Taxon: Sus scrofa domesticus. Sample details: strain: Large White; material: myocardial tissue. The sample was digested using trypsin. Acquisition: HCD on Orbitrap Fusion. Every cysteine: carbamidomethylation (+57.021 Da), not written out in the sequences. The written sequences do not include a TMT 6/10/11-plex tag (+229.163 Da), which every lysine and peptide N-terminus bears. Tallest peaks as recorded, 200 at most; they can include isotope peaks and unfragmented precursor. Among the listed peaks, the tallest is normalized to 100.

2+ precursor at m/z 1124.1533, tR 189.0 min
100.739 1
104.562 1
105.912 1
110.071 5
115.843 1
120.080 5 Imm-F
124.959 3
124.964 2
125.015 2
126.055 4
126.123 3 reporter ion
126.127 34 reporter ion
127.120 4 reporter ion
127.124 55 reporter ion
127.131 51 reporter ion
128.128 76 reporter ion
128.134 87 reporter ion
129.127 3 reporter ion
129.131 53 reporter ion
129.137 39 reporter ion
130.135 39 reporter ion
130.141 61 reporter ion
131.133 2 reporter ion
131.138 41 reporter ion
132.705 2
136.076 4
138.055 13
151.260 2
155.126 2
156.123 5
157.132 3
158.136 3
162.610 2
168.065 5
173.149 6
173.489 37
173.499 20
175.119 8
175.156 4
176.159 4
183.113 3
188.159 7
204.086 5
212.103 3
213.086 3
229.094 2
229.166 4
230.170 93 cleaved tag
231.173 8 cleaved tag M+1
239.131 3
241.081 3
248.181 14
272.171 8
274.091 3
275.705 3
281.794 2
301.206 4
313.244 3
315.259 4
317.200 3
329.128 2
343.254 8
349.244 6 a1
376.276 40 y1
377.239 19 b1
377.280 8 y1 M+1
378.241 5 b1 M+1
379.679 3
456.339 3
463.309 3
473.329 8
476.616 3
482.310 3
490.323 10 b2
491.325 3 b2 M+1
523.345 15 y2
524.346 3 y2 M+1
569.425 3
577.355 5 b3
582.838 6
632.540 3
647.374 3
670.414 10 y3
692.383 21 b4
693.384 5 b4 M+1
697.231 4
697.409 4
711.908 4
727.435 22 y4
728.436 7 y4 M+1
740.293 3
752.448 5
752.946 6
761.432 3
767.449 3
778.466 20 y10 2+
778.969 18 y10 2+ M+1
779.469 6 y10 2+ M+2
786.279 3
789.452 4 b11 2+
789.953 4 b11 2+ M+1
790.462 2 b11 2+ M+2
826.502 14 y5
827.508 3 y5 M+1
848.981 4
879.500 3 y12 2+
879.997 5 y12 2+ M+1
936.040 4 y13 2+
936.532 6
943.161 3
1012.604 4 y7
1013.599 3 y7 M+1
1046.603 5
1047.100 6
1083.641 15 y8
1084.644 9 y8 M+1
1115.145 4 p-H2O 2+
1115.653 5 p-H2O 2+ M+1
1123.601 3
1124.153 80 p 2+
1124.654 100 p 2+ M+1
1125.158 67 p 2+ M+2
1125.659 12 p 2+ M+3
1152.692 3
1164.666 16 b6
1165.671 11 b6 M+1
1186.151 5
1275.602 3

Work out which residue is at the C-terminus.
Lysine, K.

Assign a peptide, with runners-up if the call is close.
FISDKDASVVGFFK (confidence 99%)

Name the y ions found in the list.
y1, y2, y3, y4, y5, y7, y8, y10, y12 and y13.

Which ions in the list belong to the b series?
b1, b2, b3, b4, b6 and b11.

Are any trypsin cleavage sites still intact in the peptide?
After K5; 1 in total.